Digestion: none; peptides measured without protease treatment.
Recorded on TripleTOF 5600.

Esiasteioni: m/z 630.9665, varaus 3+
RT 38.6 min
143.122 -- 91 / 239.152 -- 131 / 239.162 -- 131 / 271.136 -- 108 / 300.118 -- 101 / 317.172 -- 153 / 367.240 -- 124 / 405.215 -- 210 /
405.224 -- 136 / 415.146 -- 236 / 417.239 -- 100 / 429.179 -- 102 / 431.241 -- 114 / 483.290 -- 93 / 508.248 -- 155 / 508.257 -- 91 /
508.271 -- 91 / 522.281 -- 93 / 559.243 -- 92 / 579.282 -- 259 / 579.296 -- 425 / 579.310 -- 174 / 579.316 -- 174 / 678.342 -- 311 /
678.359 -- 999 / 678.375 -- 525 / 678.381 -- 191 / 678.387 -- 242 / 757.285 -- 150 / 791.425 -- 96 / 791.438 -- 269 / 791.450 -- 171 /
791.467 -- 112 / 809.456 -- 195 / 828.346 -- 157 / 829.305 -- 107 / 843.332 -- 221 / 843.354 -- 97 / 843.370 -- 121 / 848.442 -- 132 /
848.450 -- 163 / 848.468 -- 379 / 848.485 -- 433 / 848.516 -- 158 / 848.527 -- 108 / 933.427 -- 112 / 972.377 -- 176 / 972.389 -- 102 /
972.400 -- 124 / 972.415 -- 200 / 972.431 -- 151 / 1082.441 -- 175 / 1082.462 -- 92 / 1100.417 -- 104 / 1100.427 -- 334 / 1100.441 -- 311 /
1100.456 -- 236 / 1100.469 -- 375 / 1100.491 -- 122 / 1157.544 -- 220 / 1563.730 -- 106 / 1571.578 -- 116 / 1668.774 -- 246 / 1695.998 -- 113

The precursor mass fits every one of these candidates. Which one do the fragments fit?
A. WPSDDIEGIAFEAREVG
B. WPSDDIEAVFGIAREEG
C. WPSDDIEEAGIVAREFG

(C)
Match counts for b and y ions: 1 for A, 1 for B and 9 for C.

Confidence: 0.99
Interpreted peaks: y6 = 678.359; y8 = 848.468; y7 = 791.438; y5 = 579.282; b15 = 1668.774; internal PSDD = 415.146; b10 = 1100.456; b10-18 = 1082.441; y4 = 508.248; b8 = 972.400; internal PSD = 300.118; b7 = 843.354